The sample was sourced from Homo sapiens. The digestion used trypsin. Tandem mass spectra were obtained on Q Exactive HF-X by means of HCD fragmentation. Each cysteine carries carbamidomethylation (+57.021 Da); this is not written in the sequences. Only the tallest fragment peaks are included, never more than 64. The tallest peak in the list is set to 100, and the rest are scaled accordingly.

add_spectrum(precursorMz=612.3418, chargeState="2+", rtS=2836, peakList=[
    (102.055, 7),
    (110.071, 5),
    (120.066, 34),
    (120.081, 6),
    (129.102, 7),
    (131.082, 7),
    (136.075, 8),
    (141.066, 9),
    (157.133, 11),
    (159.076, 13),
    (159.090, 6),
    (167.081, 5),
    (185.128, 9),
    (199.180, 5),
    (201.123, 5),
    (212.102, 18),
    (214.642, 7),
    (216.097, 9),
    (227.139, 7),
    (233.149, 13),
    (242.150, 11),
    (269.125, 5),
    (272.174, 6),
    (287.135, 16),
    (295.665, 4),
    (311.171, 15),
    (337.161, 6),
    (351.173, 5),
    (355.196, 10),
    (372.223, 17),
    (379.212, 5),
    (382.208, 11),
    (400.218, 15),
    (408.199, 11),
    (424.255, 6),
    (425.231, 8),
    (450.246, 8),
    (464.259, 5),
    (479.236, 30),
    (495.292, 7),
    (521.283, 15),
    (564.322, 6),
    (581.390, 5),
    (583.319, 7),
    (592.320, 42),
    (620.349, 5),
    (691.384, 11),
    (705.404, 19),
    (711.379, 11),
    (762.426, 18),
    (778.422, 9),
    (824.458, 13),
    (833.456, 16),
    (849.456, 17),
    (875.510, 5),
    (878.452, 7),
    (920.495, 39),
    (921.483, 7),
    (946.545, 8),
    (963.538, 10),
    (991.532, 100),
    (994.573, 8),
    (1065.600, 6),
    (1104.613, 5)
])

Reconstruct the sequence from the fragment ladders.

Precursor: m/z 612.3418; charge: 2+; neutral mass: 1222.669 Da.

Starting from water plus a proton (19.018), the y series reads from the C-terminus:
y1 120.066: +101.048 = T
y2 233.149: +113.083 = L/I
y? 583.319: +350.170 = a gap that this step does not resolve
y? 711.379: +128.060 = a gap that fits Q, or A + G (order open)
y? 824.458: +113.079 = L/I
y? 994.573: +170.115 = a gap that fits A + V, or G + L/I (order open)
y? 1065.600: +71.027 = A
Interval from the last y ion to the full peptide (MH+): 158.08 = a gap that fits A + S, or G + T (order open)

b ions read from the N-terminal end; the starting point is a proton (1.007):
b2 159.076: +158.069 = a gap that fits A + S, or G + T (order open)
b? 287.135: +128.059 = a gap that fits Q, or A + G (order open)
b? 400.218: +113.083 = L/I
b? 778.422: +378.204 = a gap that this step does not resolve
b? 849.456: +71.034 = A
b? 920.495: +71.039 = A
b? 991.532: +71.037 = A
b? 1104.613: +113.081 = L/I
Subtract the last b ion from the whole peptide (MH+, less water): 101.05 = T

Given the precursor mass, the b ion at 287.135 and the y ion at 994.573 break bonds that are 57.02 apart: G
Given the precursor mass, the b ion at 778.422 and the y ion at 583.319 break bonds that are 137.06 apart: H

Reading, N- to C-terminus: [158.069]AGLL[128.060]HAAALT (unresolved stretches are given as masses). Mass does not tell L from I, so L stands for either.

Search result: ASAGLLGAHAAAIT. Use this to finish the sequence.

Gap 158.069 -> AS (158.069)
Gap 128.060 -> GA (128.059)
The peptide's calculated mass is 1222.667 Da.

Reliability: 0.99
Annotated peaks:
* 102.055 = y1-H2O
* 110.071 = immonium H
* 120.066 = y1
* 131.082 = a2
* 141.066 = b2-H2O
* 157.133 = internal-AI-CO
* 159.076 = b2
* 185.128 = internal-AI
* 212.102 = b3-H2O
* 216.097 = internal-SAG
* 233.149 = y2
* 242.150 = internal-AGL
* 269.125 = b4-H2O
* 287.135 = b4
* 337.161 = internal-GAHA
* 372.223 = a5
* 382.208 = b5-H2O
* 400.218 = b5
* 425.231 = b10(2+)
* 495.292 = b6-H2O
* 583.319 = y6
* 711.379 = y8
* 778.422 = b9
* 824.458 = y9
* 849.456 = b10
* 920.495 = b11
* 963.538 = a12
* 991.532 = b12
* 994.573 = y11
* 1065.600 = y12
* 1104.613 = b13